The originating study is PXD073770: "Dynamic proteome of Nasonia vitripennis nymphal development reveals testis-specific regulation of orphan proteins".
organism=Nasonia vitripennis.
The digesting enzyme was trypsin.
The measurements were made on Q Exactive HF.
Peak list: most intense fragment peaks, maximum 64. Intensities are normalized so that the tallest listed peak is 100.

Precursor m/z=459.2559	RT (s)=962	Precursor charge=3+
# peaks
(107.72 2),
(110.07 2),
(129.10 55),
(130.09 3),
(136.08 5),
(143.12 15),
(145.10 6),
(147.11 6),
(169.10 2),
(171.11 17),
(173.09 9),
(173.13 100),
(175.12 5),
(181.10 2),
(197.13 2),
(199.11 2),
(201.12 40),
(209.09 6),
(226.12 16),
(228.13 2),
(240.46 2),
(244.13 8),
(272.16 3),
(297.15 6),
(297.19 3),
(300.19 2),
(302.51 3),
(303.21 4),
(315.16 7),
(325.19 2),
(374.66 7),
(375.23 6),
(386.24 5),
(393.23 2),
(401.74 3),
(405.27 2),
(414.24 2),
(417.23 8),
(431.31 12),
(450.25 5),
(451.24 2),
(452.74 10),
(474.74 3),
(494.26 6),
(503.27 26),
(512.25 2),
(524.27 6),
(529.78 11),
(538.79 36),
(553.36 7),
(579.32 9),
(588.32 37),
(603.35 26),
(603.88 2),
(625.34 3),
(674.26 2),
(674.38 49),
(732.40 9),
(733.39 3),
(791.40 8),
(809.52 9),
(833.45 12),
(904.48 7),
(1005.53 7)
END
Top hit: SLVATATEGDKRK (99%)
Modified residues: none
Formula: C57H102N18O21
Calculated mass: 1374.7467 Da
Precursor error: -0.6 ppm
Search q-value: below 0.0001
Order taken from the database: S1-L2, G9-D10
Peaks accounted for: {"147.11": "y1", "303.21": "y2", "431.31": "y3", "603.35": "y5", "732.40": "y6", "833.45": "y7", "417.23": "y7++", "904.48": "y8", "452.74": "y8++", "1005.53": "y9", "503.27": "y9++", "538.79": "y10++", "588.32": "y11++", "201.12": "b2", "300.19": "b3", "129.10": "y1-H2O", "130.09": "y1-NH3", "494.26": "y9-H2O++", "529.78": "y10-H2O++", "579.32": "y11-H2O++", "173.13": "a2", "143.12": "int VA-CO", "145.10": "int AT-CO", "171.11": "int VA", "173.09": "int AT", "244.13": "int DK", "272.16": "int VAT"}